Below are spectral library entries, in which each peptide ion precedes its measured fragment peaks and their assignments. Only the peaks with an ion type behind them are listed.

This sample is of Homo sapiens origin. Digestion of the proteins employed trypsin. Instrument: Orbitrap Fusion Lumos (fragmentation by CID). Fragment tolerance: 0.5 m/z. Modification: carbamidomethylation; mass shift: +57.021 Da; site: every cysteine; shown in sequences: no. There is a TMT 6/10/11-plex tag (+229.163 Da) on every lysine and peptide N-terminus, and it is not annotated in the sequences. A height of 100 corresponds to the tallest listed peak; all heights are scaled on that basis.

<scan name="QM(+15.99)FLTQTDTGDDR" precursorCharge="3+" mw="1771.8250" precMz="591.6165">
<data>
<peak mz="290.19" intensity="22" assignment="y2"/>
<peak mz="383.45" intensity="51" assignment="b4^2+"/>
<peak mz="434.00" intensity="84" assignment="b5^2+"/>
<peak mz="462.29" intensity="24" assignment="y4"/>
<peak mz="505.33" intensity="28" assignment="b2"/>
<peak mz="548.69" intensity="100" assignment="b7^2+"/>
<peak mz="563.30" intensity="30" assignment="y5"/>
<peak mz="652.38" intensity="24" assignment="b3"/>
<peak mz="656.72" intensity="40" assignment="b9^2+"/>
<peak mz="678.29" intensity="48" assignment="y6"/>
<peak mz="765.50" intensity="31" assignment="b4"/>
<peak mz="779.38" intensity="38" assignment="y7"/>
<peak mz="866.53" intensity="14" assignment="b5"/>
<peak mz="1008.48" intensity="12" assignment="y9"/>
</data>
</scan>
Probability: 99%